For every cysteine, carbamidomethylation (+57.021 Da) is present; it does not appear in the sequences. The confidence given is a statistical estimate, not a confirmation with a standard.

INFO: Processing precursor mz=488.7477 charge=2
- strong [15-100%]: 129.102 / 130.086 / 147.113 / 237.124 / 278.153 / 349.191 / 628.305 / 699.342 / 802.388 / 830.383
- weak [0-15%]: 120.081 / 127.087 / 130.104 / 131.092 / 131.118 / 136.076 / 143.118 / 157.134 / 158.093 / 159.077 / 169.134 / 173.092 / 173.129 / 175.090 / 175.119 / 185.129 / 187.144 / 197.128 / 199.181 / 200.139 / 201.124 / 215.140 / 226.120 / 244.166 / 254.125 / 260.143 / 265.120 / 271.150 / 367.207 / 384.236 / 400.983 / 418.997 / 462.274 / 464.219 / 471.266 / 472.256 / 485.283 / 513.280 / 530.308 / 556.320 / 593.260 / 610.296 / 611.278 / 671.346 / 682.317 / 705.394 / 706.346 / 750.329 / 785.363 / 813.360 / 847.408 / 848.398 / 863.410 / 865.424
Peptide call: NRLEDAMK (confident)
Mods: none | Error: +0.1 ppm | Matched intensity: 80% | Backbone bonds with an ion: 6 of 7 | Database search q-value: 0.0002 | Precursor neutral mass: 975.481 Da | Order not shown by the fragments: N1-R2
Interpreted peaks: 628.305 [b5] | 147.113 [y1] | 129.102 [y1-H2O] | 699.342 [b6] | 130.086 [y1-NH3] | 830.383 [b7] | 802.388 [a7] | 278.153 [y2] | 349.191 [y3] | 254.125 [b2-NH3] | 513.280 [b4] | 271.150 [b2] | 611.278 [b5-NH3] | 671.346 [a6] | 682.317 [b6-NH3] | 130.104 [y1-H2O iso1] | 706.346 [y6] | 384.236 [b3] | 464.219 [y4] | 260.143 [y2-H2O] | 485.283 [a4] | 593.260 [y5] | 367.207 [b3-NH3] | 813.360 [b7-NH3] | 610.296 [b5-H2O]

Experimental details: The protein sample was treated with trypsin for digestion. Instrument = Q Exactive HF; fragmentation = HCD.